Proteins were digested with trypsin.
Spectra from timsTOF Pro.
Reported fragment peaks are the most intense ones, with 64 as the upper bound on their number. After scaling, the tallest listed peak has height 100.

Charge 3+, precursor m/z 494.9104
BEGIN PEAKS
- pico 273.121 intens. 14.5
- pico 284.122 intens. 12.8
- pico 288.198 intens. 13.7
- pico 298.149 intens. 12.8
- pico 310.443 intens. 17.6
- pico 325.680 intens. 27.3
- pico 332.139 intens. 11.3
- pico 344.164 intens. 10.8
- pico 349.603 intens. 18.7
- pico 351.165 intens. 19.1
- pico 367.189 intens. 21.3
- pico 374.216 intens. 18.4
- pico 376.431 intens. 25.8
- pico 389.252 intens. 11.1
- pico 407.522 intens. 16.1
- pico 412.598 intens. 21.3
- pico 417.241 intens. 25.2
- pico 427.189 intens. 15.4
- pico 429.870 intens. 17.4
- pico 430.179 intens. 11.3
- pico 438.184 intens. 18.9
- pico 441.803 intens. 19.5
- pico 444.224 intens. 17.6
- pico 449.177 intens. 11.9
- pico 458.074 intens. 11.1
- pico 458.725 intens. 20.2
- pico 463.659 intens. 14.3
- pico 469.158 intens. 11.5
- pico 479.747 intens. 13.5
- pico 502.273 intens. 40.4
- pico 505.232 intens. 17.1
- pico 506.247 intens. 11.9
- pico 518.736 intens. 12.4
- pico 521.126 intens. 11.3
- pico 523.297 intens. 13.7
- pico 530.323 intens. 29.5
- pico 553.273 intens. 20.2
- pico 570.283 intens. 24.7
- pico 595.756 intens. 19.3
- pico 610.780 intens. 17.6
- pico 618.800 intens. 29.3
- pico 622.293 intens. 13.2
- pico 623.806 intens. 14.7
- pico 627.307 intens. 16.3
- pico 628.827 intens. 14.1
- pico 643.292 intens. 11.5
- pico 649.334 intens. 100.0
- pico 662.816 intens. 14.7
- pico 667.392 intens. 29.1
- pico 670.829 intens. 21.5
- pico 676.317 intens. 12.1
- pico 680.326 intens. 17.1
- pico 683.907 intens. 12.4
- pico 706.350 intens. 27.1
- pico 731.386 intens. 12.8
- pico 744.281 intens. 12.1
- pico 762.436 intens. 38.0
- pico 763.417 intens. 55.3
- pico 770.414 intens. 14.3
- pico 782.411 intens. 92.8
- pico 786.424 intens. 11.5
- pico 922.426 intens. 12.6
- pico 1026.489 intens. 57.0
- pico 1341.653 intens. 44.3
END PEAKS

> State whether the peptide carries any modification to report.
Nope.

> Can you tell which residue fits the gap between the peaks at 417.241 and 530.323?
Spacing 113.082 -> leucine or isoleucine (L/I), residue mass 113.084.

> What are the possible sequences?
AASNIDEDHLELR
Confidence: almost certain, 99%
Other contenders: -

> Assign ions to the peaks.
| m/z | ion |
|---|---|
| 288.198 | y2 |
| 325.680 | y5-NH3²⁺ |
| 417.241 | y3 |
| 505.232 | y8-NH3²⁺ |
| 530.323 | y4 |
| 570.283 | y9²⁺ |
| 618.800 | y10-NH3²⁺ |
| 627.307 | y10²⁺ |
| 667.392 | y5 |
| 670.829 | y11²⁺ |
| 706.350 | y12²⁺ |
| 782.411 | y6 |
| 1026.489 | y8 |

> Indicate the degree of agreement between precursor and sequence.
Expected m/z 494.9110; deviation -1.1 ppm.

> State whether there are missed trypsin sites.
No, none.